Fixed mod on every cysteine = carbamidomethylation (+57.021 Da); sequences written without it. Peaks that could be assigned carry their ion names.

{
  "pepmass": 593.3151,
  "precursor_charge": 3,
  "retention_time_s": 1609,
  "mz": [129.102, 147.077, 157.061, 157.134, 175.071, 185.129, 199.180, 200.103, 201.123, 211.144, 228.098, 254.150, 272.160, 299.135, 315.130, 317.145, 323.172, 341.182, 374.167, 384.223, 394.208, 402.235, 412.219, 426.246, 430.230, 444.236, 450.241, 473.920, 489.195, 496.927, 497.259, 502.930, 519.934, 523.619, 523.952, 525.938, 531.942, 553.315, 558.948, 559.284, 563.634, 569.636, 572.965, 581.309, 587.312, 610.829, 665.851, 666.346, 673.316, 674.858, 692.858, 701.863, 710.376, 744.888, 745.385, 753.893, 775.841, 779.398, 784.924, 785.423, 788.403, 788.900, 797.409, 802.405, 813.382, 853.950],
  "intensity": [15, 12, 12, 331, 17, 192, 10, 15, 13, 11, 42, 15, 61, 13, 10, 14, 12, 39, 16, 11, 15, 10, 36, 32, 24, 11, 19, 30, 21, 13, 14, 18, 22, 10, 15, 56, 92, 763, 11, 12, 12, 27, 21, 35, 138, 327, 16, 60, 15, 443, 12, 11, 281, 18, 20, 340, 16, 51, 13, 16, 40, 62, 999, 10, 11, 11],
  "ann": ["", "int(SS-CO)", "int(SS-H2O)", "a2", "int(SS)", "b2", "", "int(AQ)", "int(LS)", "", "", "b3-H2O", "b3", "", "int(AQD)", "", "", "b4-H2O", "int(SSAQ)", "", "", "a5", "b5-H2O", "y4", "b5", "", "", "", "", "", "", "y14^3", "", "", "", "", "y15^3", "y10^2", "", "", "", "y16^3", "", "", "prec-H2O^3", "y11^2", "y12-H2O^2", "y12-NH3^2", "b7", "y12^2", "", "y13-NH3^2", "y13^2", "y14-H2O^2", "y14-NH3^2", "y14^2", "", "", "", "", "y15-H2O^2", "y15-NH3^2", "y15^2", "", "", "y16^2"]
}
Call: ALSSAQDPQNALRPPGR
Probability: 0.99
Mods: none
Chemical formula: C74H124N26O25
Monoisotopic mass: 1776.9231 Da
Intensity explained: 89%
Residues whose order the peaks leave open: P8-R13, P14-R17

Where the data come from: Sample conditions: run type: standard. The spectra were recorded with HCD fragmentation. Material: synthetic peptides.